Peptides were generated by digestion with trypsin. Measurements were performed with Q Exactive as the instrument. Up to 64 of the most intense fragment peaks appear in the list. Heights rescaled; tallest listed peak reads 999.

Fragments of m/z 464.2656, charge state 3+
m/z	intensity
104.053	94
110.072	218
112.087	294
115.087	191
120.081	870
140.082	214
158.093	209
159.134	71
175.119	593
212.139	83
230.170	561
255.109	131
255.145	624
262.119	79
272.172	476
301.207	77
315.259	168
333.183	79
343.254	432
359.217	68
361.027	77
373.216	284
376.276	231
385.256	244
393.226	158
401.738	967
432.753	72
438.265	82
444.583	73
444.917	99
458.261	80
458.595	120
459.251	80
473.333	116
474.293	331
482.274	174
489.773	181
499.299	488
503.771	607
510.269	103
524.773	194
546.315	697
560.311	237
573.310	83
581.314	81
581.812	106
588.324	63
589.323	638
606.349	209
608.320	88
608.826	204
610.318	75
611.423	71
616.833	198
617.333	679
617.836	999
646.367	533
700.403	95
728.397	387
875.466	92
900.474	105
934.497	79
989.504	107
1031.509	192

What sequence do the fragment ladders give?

The uncharged mass of the precursor at m/z 464.2656 (3+) is 1389.775 Da.

y series, read from the C-terminus, starting from water plus a proton (19.018):
y1 175.119: +156.101 = R
y2 272.172: +97.053 = P
y3 385.256: +113.084 = L/I
y4 499.299: +114.043 = N
y5 646.367: +147.068 = F
Taking the last y ion from MH+ leaves 744.42 = a gap (residues unknown)

b series (read from the N-terminus; start 1.007, a proton):
b1 343.254: +342.247 = L/I with the terminal +229.16
b2 474.293: +131.039 = M
b3 589.323: +115.030 = D

Between the cleavages of b 589.323 and y 646.367, by the precursor mass: 156.10 = R

With a calculated mass of 1389.775 Da, (+229.16)-IMDRFNLPR is the matched peptide. The masses do not tell L from I, so that choice is not read from the ladders.

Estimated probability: 0.99
Fragment assignments: [(175.119, "y1"), (272.172, "y2"), (385.256, "y3"), (499.299, "y4"), (646.367, "y5"), (401.738, "y6++"), (459.251, "y7++"), (524.773, "y8++"), (343.254, "b1"), (474.293, "b2"), (589.323, "b3"), (373.216, "b4++"), (503.771, "b6++"), (560.311, "b7++"), (158.093, "y1-NH3"), (255.145, "y2-NH3"), (482.274, "y4-NH3"), (393.226, "y6-NH3++"), (900.474, "y7-NH3"), (1031.509, "y8-NH3"), (728.397, "b4-NH3"), (875.466, "b5-NH3"), (989.504, "b6-NH3"), (315.259, "a1"), (458.261, "p-H2O+++"), (458.595, "p-NH3+++"), (262.119, "int FN"), (104.053, "imm. M"), (112.087, "imm. R-NH3"), (120.081, "imm. F"), (230.170, "tag ion")]